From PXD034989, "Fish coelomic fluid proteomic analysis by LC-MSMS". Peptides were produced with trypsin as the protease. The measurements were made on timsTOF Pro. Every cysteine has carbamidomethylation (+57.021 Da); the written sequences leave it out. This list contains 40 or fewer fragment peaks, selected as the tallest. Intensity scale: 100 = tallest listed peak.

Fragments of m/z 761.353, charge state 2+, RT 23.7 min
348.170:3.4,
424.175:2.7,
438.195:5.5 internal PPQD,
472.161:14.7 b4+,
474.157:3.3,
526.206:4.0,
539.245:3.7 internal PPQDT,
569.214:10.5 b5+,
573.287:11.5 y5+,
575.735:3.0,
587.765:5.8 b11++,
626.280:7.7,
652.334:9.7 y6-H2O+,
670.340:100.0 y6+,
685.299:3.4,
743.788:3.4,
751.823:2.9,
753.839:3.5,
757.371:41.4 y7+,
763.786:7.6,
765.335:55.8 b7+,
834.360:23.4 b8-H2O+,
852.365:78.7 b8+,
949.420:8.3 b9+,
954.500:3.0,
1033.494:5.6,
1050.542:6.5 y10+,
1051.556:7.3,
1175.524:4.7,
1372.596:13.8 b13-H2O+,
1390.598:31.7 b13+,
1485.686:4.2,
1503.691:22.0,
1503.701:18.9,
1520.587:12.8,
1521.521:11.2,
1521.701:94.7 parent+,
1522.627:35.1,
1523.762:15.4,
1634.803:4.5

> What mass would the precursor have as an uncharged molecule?
The neutral mass is 1520.691 Da, from (m/z − 1.00728) × 2.

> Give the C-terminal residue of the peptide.
Leucine or isoleucine, i.e. L/I.

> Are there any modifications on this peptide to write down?
None to report.

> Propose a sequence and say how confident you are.
SHSCPPVSPPQDTL
Confidence: very high
Alternative assignments: nothing close

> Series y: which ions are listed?
y5, y6, y7 and y10.

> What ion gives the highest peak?
The signal at m/z 670.340 corresponds to y6+, namely the last 6 residues (PPQDTL), charge 1+.

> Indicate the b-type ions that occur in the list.
b4, b5, b7, b8, b9, b11 and b13.

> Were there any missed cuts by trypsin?
The peptide contains none.